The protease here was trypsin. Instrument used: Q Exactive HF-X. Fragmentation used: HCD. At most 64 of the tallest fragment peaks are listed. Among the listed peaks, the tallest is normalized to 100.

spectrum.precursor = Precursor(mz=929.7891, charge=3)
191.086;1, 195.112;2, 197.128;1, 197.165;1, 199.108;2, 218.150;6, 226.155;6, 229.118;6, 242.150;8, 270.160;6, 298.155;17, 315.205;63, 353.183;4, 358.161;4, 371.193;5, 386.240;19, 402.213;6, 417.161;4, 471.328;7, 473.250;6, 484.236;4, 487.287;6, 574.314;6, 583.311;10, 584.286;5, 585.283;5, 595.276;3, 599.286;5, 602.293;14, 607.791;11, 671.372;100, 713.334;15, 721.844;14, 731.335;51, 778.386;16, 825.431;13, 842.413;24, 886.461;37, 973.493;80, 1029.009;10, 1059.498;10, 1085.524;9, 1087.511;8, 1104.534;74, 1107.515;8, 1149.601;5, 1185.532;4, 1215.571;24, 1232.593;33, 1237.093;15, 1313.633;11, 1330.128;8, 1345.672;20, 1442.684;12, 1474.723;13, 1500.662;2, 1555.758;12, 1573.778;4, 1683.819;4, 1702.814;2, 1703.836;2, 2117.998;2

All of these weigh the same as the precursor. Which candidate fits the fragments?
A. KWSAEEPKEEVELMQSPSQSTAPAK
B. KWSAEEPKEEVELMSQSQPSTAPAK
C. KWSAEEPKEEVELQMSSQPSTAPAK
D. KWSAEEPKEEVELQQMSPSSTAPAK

C, which is KWSAEEPKEEVELQMSSQPSTAPAK. Matches among the b and y ions: 27 for A, 27 for B, 30 for C and 28 for D.

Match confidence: 99%
Ion assignments:
671.372,y7
973.493,y10
1104.534,y11
315.205,y3
731.335,b6
886.461,y9
1232.593,y12
1215.571,y12-NH3
842.413,b14(2+)
1345.672,y13
386.240,y4
298.155,b2-NH3
778.386,b13(2+)
602.293,b5
721.844,b12(2+)
1474.723,y14
1555.758,b13
1442.684,b12
1313.633,b11
607.791,b10(2+)
1029.009,y19(2+)
583.311,int(PKEEV)
1085.524,b9
1107.515,b19(2+)
1330.128,y24(2+)
1087.511,y11-NH3
242.150,int(LQ)
487.287,y5
402.213,b3
226.155,int(PK)
218.150,y2
229.118,int(EV)
574.314,y6
473.250,b4
584.286,b5-H2O
371.193,int(ELQ)
353.183,int(ELQ-H2O)
1573.778,y15
417.161,int(SAEE)
358.161,int(EEV)
1683.819,b14
484.236,int(EEPK)
1702.814,y16